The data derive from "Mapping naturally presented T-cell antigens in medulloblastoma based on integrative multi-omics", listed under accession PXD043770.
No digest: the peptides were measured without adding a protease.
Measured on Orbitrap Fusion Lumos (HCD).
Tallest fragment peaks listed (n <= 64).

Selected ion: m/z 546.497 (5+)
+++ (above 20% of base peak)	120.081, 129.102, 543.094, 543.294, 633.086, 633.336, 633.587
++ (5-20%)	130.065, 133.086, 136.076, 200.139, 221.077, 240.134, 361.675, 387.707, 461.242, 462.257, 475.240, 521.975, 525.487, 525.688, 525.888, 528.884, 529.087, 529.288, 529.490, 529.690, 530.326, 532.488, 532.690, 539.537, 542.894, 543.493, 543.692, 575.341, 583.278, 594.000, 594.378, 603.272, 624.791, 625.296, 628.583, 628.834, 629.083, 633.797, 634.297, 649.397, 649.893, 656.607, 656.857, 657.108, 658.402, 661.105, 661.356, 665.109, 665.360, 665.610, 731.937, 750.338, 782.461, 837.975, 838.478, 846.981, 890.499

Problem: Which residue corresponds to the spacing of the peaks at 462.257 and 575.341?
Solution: The peaks are 113.084 apart, matching leucine or isoleucine (L/I) with residue mass 113.084.

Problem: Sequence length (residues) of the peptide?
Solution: It has 22 residues.

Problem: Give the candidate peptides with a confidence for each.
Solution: AKMREWFSETFQKVKEKLKIDS (0.99)

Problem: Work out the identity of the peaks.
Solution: 120.081 F immonium | 200.139 b2 | 221.077 y2 | 462.257 y4 | 475.240 b7^2 | 521.975 y13^3 | 530.326 y9^2 | 542.894 precursor-H2O^5 | 543.094 precursor-NH3^5 | 543.294 precursor-NH3^5 isotope | 543.493 precursor-NH3^5 2nd isotope | 543.692 precursor-NH3^5 3rd isotope | 575.341 y5 | 583.278 b9^2 | 594.000 y15^3 | 594.378 y10^2 | 603.272 int MREW | 624.791 b10-H2O^2 | 625.296 b10-H2O^2 isotope | 633.797 b10^2 | 634.297 b10^2 isotope | 649.397 y11-H2O^2 | 649.893 y11-NH3^2 | 658.402 y11^2 | 731.937 y12^2 | 782.461 y13^2 | 837.975 y14-H2O^2 | 838.478 y14-H2O^2 isotope | 846.981 y14^2 | 890.499 y15^2

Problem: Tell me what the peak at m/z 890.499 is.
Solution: The ion y15^2 gives the peak at m/z 890.499; it corresponds to the last 15 residues (SETFQKVKEKLKIDS), charge 2+.

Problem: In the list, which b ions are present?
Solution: b2, b7, b9 and b10.

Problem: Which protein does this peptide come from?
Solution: Apolipoprotein C-I (APOC1, P02654), residues 62 to 83.

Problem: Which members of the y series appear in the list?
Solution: y2, y4, y5, y9, y10, y11, y12, y13, y14 and y15.